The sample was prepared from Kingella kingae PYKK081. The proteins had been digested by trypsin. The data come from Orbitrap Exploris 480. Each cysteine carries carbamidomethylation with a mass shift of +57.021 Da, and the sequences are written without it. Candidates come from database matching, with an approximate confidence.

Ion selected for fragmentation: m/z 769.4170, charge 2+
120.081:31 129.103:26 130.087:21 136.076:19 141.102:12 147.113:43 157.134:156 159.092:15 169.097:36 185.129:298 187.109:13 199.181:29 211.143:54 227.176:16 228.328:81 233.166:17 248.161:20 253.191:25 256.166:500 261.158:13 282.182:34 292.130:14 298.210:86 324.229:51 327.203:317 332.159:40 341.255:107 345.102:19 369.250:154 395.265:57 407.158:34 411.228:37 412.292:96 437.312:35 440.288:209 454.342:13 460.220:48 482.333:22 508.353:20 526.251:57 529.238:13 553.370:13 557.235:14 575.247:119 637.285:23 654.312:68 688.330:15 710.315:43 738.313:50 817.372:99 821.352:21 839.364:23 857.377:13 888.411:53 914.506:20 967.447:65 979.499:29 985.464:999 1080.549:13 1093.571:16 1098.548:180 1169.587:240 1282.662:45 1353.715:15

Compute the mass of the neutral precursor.
Neutral mass: 1536.819 Da; formula: (m/z − 1.00728) × 2.

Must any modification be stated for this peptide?
None.

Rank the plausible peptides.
{"LAAIALPAYQDYTK": 0.99}

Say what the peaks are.
147.11 y1, 248.16 y2, 411.23 y3, 526.25 y4, 654.31 y5, 817.37 y6, 888.41 y7, 985.46 y8, 1098.55 y9, 1169.59 y10, 1282.66 y11, 1353.72 y12, 185.13 b2, 256.17 b3, 369.25 b4, 440.29 b5, 553.37 b6, 129.10 y1-H2O, 130.09 y1-NH3, 637.29 y5-NH3, 967.45 y8-H2O, 157.13 a2, 341.26 a4, 412.29 a5, 141.10 int(PA-CO), 169.10 int(PA), 211.14 int(LP), 282.18 int(ALP), 292.13 int(YQ), 327.20 int(AAIA), 332.16 int(PAY), 395.27 int(IALP), 407.16 int(YQD), 460.22 int(PAYQ), 575.25 int(PAYQD), 738.31 int(PAYQDY), 136.08 imm Y

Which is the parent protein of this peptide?
PilA1 (pilA1, D4P8A2), residues 23 to 36.

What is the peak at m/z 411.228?
That's y3 at m/z 411.228, in other words the last 3 residues (YTK), charge 1+.